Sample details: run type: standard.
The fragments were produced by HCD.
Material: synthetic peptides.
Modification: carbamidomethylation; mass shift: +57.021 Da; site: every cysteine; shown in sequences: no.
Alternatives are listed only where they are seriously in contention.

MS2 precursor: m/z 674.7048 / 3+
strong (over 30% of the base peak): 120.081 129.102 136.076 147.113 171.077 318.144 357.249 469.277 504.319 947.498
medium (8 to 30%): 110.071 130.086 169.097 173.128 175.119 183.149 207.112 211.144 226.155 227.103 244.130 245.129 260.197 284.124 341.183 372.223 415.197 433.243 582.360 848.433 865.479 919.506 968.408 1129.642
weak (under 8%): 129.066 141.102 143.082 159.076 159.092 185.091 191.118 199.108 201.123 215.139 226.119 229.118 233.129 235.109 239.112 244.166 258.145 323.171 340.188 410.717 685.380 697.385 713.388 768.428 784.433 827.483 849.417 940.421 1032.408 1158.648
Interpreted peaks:
136.08,immonium Y
469.28,y4
129.10,y1-H2O
947.50,b9
147.11,y1
919.51,a9
865.48,y8
207.11,a2
848.43,b8
130.09,y1-NH3
284.12,internal PAD
433.24,y8++
372.22,y3
582.36,y5
258.15,y2-NH3
697.39,y6
340.19,y6-H2O++
235.11,b2
768.43,y7
323.17,internal PPQ
Sequence: YAGEVRTAVPIPADLPPQK
P(correct): 0.99
Also possible: none close
Mods: none | Molecular formula: C92H148N24O27 | Monoisotopic mass: 2021.0946 Da | Precursor error: -1.0 ppm | Matched intensity: 42% | Bond coverage: 10 of 18 | Residues whose order the peaks leave open: Y1-A2, G3-A8, P10-I11, P17-Q18